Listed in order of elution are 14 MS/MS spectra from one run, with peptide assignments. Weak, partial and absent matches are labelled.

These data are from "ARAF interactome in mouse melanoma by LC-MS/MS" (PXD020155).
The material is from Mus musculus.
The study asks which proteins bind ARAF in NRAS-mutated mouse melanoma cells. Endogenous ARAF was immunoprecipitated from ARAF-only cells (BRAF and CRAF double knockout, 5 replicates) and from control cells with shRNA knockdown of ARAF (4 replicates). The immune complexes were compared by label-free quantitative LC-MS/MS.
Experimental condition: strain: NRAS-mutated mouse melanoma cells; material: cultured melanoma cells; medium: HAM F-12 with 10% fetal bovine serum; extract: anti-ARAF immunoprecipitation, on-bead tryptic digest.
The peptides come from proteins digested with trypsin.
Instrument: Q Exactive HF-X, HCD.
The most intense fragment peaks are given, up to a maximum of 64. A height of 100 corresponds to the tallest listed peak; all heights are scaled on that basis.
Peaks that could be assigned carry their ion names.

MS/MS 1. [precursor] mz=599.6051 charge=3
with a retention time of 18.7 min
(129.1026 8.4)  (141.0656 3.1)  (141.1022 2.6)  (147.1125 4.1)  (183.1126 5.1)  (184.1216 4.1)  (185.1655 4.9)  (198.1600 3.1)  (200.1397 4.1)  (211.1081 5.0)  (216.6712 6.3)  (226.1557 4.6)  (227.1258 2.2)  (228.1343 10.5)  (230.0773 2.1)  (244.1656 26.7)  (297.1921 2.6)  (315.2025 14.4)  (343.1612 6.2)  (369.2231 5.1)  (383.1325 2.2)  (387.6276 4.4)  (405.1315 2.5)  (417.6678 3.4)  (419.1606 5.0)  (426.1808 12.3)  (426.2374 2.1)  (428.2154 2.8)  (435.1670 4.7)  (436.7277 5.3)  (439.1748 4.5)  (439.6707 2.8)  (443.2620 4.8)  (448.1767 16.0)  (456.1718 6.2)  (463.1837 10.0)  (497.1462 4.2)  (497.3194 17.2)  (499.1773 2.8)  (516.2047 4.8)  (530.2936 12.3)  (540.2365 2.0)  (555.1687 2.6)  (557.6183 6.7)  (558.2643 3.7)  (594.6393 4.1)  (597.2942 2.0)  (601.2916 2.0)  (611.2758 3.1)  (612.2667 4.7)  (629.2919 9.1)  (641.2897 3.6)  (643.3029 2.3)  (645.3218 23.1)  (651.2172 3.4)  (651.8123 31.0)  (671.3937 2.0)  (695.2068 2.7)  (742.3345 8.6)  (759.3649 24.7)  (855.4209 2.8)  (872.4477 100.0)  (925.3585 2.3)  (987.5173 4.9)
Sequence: no reliable match
Measured neutral mass: 1795.793 Da

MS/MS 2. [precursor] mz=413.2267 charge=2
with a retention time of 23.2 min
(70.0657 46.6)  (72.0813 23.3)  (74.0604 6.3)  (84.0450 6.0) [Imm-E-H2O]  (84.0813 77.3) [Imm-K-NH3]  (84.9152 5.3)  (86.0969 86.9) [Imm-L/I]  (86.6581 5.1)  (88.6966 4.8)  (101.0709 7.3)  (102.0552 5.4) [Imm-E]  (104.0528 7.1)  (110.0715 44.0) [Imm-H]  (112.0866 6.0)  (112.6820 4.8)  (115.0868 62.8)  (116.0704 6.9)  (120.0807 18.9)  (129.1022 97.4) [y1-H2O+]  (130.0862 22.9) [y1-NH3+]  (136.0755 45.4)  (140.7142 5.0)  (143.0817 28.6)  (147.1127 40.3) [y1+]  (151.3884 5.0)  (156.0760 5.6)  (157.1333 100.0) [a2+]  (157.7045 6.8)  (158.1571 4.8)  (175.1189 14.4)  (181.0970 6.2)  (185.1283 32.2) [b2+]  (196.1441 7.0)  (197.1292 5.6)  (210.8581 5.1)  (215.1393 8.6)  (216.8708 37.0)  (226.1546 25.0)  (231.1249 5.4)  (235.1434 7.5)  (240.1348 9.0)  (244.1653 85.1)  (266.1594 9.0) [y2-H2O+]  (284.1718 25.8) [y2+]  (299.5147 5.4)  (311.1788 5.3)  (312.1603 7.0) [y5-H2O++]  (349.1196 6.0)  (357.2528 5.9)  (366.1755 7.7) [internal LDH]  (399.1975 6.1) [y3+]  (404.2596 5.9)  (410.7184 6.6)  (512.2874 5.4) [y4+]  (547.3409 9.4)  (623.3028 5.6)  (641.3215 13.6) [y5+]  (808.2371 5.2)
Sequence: ALELDHK
Reliability: 0.85
Modifications: none
Theoretical neutral mass: 824.4392 Da
Intensity explained: 50%
Bond coverage: 5 of 6
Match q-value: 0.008
Protein's organism: Mus musculus
Measured neutral mass: 824.439 Da
Order not shown by the fragments: A1-L2

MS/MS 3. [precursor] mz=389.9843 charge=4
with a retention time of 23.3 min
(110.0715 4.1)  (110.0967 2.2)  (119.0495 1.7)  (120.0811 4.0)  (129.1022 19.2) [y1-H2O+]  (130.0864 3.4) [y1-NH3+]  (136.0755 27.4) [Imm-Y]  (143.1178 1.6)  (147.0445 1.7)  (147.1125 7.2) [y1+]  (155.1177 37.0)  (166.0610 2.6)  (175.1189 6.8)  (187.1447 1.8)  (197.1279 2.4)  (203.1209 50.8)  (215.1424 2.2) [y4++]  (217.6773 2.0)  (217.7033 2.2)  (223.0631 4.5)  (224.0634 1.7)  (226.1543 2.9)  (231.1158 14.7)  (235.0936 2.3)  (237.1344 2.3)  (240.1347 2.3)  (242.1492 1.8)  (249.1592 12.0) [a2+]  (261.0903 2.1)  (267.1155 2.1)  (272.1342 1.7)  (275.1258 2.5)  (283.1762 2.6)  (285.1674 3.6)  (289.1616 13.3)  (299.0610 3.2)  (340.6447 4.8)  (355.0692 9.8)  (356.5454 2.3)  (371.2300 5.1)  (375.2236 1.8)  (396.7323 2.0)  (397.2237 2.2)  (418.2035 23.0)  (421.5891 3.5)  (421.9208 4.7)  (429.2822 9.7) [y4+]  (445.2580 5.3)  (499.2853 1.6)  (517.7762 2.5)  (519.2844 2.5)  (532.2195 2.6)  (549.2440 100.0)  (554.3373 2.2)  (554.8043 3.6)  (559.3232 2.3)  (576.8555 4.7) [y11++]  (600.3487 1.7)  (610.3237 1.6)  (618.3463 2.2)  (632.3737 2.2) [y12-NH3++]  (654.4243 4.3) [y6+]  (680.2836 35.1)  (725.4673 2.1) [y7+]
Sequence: YIQGLEKAPKPGKK
Reliability: 0.90
Modifications: none
Theoretical neutral mass: 1555.9086 Da
Intensity explained: 19%
Bond coverage: 5 of 13
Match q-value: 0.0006
Protein's organism: Mus musculus
Measured neutral mass: 1555.908 Da
Order not shown by the fragments: Y1-Q3, G4-K7, P9-K10, P11-K13
Further peaks fit a co-eluting peptide: VMMEGGR [z=2] - y1+ 175.1189, b2+ 231.1158, y3+ 289.1616, y4+ 418.2035, y5+ 549.2440, y6+ 680.2836

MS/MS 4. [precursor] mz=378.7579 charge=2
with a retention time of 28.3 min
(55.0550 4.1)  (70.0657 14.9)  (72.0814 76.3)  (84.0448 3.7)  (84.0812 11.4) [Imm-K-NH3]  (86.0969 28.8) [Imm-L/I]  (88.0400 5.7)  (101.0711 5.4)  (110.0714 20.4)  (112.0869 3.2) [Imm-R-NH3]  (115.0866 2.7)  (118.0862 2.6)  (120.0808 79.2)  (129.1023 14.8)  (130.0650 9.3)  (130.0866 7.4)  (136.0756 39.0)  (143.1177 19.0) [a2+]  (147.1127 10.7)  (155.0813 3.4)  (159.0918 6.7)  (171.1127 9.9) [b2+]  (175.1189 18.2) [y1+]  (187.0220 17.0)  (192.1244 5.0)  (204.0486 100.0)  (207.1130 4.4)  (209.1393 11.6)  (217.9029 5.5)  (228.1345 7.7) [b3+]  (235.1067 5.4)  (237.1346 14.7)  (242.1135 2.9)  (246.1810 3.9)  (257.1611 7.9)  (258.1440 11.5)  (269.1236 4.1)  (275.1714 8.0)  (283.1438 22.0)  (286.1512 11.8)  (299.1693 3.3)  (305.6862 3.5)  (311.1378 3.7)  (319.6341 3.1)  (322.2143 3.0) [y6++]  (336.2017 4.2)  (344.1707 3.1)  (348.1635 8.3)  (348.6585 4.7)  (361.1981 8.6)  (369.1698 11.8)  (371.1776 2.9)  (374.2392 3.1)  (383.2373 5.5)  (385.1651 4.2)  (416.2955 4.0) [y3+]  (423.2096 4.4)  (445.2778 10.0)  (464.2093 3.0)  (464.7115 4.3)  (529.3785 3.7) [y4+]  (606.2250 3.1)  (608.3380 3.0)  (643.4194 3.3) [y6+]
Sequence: IGGIKLR
Reliability: 0.55
Measured neutral mass: 755.501 Da

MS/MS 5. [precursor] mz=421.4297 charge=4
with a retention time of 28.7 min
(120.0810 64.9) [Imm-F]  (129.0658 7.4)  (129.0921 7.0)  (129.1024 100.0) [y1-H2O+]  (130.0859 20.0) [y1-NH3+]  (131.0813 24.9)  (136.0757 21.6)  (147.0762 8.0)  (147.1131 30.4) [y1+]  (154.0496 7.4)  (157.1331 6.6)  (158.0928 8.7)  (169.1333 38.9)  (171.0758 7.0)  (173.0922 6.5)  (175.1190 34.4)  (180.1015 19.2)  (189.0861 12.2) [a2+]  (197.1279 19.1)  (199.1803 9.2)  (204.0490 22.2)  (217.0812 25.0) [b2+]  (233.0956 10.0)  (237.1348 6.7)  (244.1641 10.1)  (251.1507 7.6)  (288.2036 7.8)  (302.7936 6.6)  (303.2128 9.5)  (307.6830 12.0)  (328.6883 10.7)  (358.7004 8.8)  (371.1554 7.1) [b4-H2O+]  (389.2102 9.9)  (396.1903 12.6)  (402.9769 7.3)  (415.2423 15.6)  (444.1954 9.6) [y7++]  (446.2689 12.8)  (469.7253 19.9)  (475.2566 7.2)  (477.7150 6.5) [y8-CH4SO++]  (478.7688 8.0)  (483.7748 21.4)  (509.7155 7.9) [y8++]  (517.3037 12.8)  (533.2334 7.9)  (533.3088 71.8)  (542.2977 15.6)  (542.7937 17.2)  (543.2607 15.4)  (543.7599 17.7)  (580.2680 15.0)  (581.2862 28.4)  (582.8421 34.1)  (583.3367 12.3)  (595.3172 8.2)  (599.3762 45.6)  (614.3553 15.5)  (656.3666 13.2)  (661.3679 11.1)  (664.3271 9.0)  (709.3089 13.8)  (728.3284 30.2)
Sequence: SEATFEMSM[+15.9949]HHTMK
Reliability: 0.60
Also possible: SEATFEMSMHHTM[+15.9949]K (prob. 0.25); SEATFEM[+15.9949]SMHHTMK (prob. 0.05)
These differ only in where the modification sits.
Protein's organism: Mus musculus
Measured neutral mass: 1681.690 Da

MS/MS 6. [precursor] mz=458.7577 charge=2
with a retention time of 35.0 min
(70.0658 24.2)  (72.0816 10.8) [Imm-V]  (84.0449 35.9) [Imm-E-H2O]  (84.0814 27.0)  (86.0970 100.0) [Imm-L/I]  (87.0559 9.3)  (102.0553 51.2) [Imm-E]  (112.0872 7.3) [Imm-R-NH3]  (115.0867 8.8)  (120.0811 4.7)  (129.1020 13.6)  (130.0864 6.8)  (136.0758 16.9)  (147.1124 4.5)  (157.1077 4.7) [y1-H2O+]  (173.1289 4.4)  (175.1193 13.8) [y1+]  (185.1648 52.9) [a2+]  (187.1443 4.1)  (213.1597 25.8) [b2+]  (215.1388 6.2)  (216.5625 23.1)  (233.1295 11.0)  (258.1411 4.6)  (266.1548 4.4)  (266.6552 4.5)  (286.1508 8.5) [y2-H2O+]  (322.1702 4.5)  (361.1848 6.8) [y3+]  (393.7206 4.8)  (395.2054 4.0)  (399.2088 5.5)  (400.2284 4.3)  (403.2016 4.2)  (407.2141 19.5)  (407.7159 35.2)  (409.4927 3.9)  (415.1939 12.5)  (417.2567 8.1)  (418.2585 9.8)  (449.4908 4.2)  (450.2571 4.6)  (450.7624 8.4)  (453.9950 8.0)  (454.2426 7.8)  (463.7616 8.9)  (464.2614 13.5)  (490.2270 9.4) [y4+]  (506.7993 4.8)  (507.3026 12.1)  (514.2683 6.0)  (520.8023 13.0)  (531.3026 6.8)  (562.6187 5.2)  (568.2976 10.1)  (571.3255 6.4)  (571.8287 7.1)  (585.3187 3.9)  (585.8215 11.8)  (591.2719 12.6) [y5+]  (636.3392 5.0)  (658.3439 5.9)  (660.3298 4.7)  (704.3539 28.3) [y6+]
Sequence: LVLTEGER
Reliability: 0.80
Measured neutral mass: 915.501 Da

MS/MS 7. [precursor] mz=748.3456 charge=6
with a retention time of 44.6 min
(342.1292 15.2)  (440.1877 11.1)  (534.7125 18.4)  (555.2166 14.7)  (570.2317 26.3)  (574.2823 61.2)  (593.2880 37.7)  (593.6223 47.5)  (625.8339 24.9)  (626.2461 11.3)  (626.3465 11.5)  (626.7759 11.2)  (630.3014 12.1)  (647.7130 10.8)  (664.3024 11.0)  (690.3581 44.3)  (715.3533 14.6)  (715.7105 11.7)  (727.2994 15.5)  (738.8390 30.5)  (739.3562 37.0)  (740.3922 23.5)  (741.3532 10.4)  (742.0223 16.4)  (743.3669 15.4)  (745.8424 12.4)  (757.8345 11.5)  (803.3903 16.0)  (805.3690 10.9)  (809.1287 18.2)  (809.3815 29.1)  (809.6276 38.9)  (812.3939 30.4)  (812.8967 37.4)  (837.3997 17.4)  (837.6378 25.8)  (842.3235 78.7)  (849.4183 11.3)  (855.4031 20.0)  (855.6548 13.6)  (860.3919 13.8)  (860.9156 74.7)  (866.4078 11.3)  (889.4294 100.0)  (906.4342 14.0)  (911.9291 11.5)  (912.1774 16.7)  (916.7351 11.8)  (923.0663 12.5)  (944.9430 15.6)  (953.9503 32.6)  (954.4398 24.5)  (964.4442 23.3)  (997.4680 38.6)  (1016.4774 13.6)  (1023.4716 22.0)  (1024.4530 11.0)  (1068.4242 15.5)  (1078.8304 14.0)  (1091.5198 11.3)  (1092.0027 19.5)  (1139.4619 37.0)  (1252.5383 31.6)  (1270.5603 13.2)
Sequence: none found
Measured neutral mass: 4484.030 Da

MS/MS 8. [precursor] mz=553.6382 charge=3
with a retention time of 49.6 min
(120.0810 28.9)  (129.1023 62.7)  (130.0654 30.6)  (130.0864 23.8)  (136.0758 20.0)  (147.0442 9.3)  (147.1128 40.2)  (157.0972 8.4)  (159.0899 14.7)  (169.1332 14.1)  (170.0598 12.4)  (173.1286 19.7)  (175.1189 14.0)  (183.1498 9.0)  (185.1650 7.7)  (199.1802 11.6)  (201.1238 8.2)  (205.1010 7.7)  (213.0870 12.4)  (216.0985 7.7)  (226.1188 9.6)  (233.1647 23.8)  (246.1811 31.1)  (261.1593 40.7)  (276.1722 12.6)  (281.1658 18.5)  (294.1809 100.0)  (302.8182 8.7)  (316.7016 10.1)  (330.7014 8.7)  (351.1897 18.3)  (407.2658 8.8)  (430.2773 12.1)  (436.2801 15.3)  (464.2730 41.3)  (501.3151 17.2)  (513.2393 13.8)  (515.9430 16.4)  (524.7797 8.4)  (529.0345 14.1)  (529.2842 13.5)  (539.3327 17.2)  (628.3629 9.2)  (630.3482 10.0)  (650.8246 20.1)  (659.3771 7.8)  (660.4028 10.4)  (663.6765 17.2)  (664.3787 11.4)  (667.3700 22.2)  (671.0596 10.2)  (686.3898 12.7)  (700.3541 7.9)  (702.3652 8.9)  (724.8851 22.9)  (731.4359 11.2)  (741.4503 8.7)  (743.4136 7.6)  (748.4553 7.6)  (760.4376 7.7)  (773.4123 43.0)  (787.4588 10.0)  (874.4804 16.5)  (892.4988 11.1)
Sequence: no confident match
Measured neutral mass: 1657.893 Da

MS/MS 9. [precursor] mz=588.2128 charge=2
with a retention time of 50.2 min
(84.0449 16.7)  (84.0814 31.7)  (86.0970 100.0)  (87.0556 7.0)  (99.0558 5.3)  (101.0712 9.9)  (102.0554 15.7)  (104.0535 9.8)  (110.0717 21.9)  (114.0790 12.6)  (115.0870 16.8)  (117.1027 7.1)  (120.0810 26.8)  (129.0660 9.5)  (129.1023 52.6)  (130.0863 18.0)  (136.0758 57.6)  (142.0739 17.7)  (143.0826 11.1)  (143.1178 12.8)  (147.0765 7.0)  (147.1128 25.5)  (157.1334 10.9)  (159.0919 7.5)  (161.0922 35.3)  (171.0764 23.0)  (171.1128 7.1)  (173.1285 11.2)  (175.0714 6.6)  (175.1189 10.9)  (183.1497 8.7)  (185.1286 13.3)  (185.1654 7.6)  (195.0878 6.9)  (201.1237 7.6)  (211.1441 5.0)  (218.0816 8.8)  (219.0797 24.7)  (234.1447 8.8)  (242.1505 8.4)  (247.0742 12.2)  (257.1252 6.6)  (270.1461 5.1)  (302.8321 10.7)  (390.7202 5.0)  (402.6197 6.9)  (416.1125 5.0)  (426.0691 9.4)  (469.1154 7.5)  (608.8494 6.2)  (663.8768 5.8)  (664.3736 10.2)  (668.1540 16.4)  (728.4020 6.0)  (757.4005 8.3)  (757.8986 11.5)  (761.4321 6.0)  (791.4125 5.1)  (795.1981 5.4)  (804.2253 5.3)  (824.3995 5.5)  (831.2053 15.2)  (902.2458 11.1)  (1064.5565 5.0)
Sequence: not identified
Measured neutral mass: 1174.411 Da

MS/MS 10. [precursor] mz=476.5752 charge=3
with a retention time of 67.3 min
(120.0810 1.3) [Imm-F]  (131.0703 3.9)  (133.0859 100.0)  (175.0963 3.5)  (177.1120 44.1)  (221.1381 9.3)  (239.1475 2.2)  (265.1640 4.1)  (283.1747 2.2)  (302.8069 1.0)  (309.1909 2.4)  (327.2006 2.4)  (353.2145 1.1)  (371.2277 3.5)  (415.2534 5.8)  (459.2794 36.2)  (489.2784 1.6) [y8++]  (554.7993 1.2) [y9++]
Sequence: GDFMFSADRLIR
Reliability: 0.60
Measured neutral mass: 1426.704 Da

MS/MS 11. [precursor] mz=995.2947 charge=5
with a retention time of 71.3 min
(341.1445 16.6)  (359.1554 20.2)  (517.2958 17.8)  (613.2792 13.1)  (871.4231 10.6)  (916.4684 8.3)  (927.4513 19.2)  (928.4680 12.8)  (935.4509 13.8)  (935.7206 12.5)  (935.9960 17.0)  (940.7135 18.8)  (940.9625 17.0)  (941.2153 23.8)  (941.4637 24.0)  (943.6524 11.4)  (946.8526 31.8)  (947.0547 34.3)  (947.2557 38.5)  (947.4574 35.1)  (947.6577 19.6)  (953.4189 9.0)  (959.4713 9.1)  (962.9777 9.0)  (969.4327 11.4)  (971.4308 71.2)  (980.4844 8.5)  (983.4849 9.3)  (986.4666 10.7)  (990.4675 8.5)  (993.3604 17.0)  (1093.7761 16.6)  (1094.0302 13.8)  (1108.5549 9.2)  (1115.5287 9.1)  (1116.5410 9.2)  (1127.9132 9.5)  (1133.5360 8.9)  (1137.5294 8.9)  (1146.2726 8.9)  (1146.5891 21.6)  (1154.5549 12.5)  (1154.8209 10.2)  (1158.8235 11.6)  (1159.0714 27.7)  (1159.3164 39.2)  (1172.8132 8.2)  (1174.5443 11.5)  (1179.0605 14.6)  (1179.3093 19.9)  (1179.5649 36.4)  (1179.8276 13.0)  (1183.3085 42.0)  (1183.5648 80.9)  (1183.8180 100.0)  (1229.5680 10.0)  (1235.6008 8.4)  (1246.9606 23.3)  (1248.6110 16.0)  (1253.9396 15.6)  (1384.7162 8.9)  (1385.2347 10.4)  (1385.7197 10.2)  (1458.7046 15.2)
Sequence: not identified
Measured neutral mass: 4971.437 Da

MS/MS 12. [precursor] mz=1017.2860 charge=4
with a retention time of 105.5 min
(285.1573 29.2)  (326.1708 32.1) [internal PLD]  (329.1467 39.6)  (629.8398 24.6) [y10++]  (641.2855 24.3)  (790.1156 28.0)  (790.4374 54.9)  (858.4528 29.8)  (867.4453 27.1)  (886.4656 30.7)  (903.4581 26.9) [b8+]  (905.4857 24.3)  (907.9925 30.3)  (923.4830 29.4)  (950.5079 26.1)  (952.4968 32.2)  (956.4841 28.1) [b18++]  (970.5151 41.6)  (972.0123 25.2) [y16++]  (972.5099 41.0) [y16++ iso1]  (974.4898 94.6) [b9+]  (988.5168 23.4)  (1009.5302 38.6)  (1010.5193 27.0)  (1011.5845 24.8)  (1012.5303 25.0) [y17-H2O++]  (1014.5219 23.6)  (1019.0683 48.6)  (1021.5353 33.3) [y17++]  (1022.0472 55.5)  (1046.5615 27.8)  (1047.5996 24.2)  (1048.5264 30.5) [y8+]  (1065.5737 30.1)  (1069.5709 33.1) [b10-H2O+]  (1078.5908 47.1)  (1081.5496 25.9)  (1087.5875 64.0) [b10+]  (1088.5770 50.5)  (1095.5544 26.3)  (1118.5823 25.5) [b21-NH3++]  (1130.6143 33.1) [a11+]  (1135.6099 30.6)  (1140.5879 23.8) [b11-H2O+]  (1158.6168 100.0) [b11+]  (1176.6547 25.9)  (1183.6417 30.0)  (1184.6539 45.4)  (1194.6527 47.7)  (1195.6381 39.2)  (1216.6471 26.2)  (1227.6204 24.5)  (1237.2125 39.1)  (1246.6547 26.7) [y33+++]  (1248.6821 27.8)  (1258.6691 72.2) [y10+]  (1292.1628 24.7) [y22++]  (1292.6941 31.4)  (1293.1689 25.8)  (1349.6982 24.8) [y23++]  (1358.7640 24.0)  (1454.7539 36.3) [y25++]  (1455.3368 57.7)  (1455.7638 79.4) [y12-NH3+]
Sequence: KTVTAWDTAIAPLDGEELIVEVLEDVPLTM[+15.9949]HNFVRK
Reliability: 0.90
Modifications: oxidation on M30
Theoretical neutral mass: 4065.1133 Da
Intensity explained: 39%
Bond coverage: 12 of 35
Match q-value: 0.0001
Protein's organism: Mus musculus
Measured neutral mass: 4065.115 Da
Order not shown by the fragments: K1-V3, T4-T8, P12-L13, G15-L18, E21-V26, P27-L28, T29-K36

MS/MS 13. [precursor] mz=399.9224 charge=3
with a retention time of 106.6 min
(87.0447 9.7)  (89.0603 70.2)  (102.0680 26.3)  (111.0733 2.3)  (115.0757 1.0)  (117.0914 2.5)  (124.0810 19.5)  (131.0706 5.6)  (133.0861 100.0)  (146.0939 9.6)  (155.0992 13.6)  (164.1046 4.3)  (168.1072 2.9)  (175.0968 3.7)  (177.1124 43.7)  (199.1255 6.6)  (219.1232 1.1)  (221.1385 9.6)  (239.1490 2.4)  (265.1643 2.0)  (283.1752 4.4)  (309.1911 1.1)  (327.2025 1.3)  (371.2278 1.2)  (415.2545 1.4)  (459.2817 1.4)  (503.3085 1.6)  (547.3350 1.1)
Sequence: no peptide assigned
Measured neutral mass: 1196.745 Da

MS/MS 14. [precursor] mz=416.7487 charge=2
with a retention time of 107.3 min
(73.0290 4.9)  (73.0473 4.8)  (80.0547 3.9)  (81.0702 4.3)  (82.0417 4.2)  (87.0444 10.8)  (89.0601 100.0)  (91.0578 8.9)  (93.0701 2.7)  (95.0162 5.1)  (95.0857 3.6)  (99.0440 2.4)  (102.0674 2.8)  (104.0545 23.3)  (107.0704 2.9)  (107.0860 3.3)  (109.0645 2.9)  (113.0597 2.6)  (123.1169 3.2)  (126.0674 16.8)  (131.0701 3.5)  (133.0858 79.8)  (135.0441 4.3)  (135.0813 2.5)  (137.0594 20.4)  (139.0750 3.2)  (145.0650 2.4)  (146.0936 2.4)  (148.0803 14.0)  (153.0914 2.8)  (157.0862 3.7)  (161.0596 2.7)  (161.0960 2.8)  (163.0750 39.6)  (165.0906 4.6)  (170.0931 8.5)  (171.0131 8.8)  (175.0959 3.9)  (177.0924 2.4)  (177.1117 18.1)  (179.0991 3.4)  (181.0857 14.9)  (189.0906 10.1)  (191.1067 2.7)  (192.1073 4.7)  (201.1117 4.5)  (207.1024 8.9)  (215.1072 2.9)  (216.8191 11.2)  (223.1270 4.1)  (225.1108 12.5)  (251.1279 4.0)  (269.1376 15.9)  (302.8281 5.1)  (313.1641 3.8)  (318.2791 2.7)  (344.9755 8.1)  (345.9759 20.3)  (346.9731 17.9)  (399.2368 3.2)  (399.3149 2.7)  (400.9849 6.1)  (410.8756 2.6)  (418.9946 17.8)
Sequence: no confident match
Measured neutral mass: 831.483 Da